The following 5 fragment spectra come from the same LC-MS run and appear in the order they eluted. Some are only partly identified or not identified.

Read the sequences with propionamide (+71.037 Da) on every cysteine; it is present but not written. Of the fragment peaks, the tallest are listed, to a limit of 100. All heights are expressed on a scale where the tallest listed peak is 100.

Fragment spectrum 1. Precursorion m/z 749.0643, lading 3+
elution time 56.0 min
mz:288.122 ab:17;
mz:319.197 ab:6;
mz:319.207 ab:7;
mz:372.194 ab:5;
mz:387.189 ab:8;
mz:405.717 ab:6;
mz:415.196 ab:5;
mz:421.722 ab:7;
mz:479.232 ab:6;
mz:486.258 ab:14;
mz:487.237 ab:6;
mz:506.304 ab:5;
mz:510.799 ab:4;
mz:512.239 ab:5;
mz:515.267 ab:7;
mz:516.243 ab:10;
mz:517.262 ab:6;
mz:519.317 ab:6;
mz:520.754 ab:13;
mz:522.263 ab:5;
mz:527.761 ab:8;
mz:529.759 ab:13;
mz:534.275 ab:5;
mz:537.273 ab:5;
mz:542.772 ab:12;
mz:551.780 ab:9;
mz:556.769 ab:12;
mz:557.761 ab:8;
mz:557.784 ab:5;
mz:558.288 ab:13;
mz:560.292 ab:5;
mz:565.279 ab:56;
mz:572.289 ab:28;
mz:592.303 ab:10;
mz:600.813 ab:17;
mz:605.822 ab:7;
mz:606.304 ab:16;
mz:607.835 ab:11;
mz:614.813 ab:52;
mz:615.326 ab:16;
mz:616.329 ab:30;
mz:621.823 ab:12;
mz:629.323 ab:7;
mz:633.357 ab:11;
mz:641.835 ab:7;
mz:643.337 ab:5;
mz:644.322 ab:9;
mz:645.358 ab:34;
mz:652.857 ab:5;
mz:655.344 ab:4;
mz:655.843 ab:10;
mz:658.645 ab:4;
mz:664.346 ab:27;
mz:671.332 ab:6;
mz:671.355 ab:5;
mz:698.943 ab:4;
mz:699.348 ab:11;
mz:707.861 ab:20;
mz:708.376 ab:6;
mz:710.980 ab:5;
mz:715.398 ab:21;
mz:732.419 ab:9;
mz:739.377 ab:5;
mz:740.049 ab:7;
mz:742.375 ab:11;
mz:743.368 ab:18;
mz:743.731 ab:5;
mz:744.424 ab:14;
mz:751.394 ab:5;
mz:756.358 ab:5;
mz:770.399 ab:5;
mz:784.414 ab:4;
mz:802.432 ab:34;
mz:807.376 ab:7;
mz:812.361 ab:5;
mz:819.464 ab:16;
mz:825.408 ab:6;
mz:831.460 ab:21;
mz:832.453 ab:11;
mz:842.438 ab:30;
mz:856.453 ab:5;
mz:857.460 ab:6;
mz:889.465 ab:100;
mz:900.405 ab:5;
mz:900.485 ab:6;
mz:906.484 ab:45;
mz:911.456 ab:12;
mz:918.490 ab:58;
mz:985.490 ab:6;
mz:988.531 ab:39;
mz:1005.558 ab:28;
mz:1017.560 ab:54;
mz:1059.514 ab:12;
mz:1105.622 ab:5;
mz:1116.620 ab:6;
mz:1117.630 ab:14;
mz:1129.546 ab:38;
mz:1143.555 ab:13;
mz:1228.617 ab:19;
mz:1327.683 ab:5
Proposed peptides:
* ASSKPATSGPSSAVVPNTSSR(cit)KK, probability 55%
* ASSKPATSGPSSAVVPN(deam)TSSRKK, probability 5%
These differ only in where the modification sits.
Peak assignments (top candidate): [(519.317, "y4"), (520.754, "b12-H2O++"), (529.759, "b12++"), (556.769, "b13-NH3++"), (565.279, "b13++"), (606.304, "b14-NH3++"), (614.813, "b14++"), (643.337, "b7"), (655.344, "b15-H2O++"), (655.843, "b15-NH3++"), (664.346, "b15++"), (900.485, "y8-H2O"), (918.490, "y8"), (1017.560, "y9"), (1116.620, "y10"), (1129.546, "b13"), (1228.617, "b14"), (1327.683, "b15")]

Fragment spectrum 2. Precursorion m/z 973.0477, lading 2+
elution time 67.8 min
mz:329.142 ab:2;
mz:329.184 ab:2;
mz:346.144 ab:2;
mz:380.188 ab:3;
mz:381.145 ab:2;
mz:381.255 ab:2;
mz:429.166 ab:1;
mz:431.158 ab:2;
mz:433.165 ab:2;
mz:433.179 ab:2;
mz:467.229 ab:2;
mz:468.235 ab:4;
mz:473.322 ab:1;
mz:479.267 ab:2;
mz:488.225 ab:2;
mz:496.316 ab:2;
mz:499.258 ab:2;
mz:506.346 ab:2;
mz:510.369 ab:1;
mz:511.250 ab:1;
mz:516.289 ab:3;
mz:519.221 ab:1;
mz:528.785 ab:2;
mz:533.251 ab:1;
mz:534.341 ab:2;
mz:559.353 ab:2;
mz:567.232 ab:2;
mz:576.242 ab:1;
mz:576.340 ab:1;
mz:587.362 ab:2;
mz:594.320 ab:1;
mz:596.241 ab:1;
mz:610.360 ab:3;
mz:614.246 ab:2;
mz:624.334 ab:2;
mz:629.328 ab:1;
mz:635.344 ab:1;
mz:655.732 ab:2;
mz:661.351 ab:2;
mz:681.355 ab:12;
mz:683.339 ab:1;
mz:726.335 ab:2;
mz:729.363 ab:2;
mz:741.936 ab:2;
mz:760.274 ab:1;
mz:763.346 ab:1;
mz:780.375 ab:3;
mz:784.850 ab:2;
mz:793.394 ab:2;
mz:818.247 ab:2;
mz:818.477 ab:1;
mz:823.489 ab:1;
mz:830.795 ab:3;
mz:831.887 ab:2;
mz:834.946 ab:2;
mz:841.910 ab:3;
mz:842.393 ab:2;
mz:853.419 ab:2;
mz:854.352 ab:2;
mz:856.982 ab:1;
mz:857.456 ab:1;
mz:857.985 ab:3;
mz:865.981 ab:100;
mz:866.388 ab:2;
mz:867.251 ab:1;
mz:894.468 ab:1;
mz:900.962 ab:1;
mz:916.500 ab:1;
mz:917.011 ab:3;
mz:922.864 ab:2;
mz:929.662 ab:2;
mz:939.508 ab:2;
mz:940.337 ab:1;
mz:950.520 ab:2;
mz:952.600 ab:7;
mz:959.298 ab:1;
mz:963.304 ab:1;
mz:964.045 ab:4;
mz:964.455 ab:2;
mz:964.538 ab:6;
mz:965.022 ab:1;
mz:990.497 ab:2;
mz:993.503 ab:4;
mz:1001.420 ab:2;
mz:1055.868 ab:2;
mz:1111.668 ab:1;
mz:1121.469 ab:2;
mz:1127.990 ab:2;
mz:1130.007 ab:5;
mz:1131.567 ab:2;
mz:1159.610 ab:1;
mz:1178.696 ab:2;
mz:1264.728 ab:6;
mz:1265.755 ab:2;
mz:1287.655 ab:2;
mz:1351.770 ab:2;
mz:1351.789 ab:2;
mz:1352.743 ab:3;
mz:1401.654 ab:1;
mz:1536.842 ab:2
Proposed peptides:
* LTPPGQSPGSAPIIININR, probability 70%
Peak assignments: [(499.258, "y4-NH3"), (516.289, "y4"), (594.320, "b6"), (681.355, "b7"), (856.982, "y17-H2O++"), (857.456, "y17-NH3++"), (865.981, "y17++"), (916.500, "y18++"), (952.600, "y8"), (964.045, "precursor-H2O++"), (964.538, "precursor-NH3++"), (993.503, "b11"), (1264.728, "y12"), (1351.770, "y13"), (1536.842, "y15")]

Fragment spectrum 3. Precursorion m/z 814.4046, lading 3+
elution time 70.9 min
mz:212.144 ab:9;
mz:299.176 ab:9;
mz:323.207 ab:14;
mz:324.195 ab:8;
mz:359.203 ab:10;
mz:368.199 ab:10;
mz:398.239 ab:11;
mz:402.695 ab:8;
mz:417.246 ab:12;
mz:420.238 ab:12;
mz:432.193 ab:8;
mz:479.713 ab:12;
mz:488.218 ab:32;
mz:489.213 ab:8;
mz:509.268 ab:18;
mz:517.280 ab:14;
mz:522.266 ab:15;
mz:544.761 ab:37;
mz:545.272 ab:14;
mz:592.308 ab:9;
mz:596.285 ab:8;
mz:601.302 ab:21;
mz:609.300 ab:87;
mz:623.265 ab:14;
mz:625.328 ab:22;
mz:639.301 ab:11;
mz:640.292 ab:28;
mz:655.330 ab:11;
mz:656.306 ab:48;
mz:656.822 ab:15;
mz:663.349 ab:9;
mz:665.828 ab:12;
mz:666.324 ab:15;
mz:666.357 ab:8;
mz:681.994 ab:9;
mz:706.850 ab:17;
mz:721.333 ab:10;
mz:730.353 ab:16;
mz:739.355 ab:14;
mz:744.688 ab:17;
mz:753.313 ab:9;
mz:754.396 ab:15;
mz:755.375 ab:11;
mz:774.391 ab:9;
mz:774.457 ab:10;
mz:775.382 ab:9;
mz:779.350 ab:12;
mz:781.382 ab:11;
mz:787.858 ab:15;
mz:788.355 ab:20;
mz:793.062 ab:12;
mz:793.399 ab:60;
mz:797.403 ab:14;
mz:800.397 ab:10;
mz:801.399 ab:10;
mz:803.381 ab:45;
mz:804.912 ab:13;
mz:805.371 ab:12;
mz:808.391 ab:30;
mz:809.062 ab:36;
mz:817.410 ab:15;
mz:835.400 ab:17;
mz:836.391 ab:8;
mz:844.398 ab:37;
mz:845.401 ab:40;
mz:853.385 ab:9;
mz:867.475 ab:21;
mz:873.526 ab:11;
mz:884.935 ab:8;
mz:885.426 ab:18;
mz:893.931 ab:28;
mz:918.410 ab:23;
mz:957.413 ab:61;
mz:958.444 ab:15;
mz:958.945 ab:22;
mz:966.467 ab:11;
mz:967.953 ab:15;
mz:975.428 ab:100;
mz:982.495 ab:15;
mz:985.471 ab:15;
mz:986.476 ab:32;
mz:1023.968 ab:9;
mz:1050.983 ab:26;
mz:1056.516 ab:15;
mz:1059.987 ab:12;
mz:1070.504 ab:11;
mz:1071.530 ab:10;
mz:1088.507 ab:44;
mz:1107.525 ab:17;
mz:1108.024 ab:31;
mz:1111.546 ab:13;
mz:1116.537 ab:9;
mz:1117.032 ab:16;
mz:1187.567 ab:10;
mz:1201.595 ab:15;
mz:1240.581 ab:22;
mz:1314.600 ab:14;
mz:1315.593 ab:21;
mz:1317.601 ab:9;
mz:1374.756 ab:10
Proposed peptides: not identified

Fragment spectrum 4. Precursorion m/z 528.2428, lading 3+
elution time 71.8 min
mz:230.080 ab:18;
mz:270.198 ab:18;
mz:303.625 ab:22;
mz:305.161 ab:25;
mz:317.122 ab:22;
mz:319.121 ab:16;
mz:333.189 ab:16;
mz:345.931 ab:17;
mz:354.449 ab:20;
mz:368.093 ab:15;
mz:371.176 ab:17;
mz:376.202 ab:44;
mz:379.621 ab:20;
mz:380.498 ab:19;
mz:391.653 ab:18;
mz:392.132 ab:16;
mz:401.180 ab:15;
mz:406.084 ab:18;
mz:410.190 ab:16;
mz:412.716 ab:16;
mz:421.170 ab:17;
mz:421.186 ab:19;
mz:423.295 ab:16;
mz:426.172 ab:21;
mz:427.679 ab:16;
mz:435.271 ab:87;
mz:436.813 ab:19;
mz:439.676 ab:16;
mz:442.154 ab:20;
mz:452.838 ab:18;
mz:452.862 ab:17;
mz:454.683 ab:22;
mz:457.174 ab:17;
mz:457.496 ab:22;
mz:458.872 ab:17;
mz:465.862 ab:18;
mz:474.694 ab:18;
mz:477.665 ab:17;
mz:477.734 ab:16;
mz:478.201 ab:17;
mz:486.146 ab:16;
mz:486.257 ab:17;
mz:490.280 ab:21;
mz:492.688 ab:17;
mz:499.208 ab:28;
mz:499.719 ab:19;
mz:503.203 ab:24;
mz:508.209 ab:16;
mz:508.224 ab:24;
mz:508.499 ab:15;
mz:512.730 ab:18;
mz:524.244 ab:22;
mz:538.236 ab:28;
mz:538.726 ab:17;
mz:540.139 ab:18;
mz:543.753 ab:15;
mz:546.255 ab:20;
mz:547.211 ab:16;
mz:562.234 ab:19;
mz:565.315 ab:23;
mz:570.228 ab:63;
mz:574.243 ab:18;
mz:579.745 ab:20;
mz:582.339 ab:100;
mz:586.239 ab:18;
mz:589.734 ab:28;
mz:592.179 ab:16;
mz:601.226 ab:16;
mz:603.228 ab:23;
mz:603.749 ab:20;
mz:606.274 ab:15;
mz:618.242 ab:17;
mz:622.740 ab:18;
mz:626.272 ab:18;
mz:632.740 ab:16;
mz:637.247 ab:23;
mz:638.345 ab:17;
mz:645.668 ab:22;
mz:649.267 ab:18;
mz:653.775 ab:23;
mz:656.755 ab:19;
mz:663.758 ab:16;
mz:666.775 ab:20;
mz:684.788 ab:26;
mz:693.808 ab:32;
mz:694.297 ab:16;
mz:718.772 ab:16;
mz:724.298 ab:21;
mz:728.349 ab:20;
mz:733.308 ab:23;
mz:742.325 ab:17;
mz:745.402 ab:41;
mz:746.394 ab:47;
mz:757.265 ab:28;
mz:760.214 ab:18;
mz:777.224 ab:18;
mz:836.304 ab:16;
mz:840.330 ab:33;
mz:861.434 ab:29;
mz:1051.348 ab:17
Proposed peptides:
* VVLDDKDYFLFR, carrying an iron(III) ion in place of three protons (+52.911 Da) at an undetermined site, probability 40%
Peak assignments: [(305.161, "y2-NH3"), (435.271, "y3"), (457.174, "y6++"), (565.315, "y4-NH3"), (582.339, "y4"), (742.325, "y11++"), (745.402, "y5")]

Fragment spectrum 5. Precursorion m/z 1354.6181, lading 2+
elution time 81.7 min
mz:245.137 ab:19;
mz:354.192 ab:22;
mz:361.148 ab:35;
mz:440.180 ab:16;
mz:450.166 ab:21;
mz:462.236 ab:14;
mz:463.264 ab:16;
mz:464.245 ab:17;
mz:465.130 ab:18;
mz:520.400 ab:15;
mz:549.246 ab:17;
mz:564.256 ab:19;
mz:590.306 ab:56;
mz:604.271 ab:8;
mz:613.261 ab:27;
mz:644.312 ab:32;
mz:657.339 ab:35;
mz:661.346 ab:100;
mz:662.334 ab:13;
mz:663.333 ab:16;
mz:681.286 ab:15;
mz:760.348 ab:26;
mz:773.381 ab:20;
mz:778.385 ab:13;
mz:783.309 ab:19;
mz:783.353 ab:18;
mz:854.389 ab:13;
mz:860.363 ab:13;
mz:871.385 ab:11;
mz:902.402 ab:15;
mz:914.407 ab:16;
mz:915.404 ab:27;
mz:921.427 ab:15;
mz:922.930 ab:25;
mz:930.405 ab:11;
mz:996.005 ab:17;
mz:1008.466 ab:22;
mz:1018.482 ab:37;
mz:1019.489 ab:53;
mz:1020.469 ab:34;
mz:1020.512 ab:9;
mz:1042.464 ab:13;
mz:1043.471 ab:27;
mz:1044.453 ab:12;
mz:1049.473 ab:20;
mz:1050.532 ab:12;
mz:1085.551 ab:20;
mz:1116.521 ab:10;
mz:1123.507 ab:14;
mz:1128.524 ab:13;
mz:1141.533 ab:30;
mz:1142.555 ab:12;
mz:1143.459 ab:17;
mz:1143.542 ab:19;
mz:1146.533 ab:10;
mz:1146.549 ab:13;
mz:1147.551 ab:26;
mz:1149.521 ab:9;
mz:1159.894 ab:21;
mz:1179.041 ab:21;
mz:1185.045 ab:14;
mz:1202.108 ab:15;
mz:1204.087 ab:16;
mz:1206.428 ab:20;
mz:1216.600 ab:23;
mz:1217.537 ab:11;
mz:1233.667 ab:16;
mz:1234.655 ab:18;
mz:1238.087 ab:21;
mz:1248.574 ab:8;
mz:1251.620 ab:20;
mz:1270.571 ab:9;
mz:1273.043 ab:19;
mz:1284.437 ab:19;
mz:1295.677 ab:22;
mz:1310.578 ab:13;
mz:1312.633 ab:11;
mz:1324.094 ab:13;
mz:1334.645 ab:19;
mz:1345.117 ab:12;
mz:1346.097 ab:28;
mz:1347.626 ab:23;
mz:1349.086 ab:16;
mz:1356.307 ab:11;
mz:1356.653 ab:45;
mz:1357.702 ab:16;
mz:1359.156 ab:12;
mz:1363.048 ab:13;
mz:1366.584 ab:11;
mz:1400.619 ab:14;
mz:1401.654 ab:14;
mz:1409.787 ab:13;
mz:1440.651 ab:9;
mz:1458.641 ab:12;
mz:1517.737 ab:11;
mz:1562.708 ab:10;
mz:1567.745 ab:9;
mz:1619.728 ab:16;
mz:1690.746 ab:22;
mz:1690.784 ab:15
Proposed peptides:
* FGFSSCTLQVEQYQPEMAQCLR picked at isotope +1, probability 55%
* FGFSSCTLQVEQ(deam)YQPEMAQCLR, probability 15%
* FGFSSCTLQVEQYQ(deam)PEMAQCLR, probability 10%
Peak assignments (top candidate): [(590.306, "y4"), (644.312, "y5-NH3"), (661.346, "y5"), (783.309, "b7-H2O"), (914.407, "b8"), (915.404, "b8 iso1"), (921.427, "y7"), (1018.482, "y8"), (1019.489, "y8 iso1"), (1042.464, "b9"), (1043.471, "b9 iso1"), (1128.524, "y9-H2O"), (1141.533, "b10"), (1146.533, "y9"), (1270.571, "b11"), (1345.117, "precursor-H2O++")]

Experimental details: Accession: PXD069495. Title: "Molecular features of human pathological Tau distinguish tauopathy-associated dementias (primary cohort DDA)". Species: Homo sapiens. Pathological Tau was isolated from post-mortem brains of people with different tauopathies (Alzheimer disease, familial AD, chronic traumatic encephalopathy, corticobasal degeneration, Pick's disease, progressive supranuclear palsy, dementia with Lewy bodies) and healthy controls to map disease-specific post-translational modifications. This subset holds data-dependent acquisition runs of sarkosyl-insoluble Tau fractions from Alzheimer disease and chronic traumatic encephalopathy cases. Digestion protease: trypsin. The data come from timsTOF Pro.